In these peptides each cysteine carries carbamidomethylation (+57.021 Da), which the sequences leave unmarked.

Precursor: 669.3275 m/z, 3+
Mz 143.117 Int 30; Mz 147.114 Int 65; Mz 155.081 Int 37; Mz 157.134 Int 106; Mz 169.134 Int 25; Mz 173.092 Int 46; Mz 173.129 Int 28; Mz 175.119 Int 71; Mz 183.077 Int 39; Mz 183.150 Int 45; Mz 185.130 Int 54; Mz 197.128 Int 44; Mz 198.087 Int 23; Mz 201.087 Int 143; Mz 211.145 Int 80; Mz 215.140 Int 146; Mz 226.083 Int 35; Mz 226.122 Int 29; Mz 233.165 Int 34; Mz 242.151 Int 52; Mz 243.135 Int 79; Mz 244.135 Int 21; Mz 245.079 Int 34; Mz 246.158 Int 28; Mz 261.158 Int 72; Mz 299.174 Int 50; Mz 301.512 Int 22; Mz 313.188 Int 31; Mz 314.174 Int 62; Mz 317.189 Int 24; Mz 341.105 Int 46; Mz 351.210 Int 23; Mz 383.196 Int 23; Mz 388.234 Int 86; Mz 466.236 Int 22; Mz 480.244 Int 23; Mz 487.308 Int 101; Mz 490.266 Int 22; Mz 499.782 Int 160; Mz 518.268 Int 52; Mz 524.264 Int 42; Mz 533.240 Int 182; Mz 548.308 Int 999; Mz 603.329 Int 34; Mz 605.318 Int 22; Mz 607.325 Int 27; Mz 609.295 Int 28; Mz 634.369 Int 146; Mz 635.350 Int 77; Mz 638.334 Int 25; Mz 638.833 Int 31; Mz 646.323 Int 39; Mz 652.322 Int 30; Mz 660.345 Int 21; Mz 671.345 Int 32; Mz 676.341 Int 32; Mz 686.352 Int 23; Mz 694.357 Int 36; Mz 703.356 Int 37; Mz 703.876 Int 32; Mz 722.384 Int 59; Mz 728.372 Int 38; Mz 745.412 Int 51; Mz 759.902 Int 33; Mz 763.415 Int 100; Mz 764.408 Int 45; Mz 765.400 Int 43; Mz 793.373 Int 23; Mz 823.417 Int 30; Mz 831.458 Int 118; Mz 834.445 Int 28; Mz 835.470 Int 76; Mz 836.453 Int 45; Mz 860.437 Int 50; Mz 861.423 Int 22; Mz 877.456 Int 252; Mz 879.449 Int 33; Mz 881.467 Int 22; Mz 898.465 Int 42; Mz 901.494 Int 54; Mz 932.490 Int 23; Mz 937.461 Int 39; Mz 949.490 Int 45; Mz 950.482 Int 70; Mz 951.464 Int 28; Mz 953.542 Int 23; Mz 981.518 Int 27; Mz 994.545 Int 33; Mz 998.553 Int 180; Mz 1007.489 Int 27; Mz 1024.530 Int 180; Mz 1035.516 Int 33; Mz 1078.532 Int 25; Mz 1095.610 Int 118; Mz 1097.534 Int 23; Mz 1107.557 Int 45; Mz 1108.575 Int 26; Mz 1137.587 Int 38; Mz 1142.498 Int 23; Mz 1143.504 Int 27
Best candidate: ENDEIEAGIHGLVSM(+15.99)TFK (fairly confident)
Modifications: oxidation on M15; Theoretical neutral mass: 2004.9463 Da; Precursor error: +7.2 ppm; Backbone bonds with an ion: 8 of 17; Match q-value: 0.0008; Organism: Homo sapiens; Neutral mass: 2004.961 Da
Fragment assignments:
ion	m/z
y1	147.114
b2-H2O	226.083
b3-H2O	341.105
y9²⁺	518.268
y4-H2O	524.264
y11²⁺	603.329
y12²⁺	638.833
y13-H2O²⁺	694.357
y13²⁺	703.356
y6	728.372
y14²⁺	759.902
y8	898.465
y9	1035.516
Apparently also in the isolation window: ACGLNFADLMAR, 2+, precursor 669.82. Ions: y1 175.119, y2 246.158, y6 676.341, y7 823.417, y8 937.461, y10 1107.557

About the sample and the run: The sample was prepared from Homo sapiens. Experimental condition: material: kidney biopsy, formalin-fixed paraffin-embedded; clinical group: focal segmental glomerulosclerosis (children). Protein cleavage by trypsin. Acquisition: HCD on Q Exactive HF.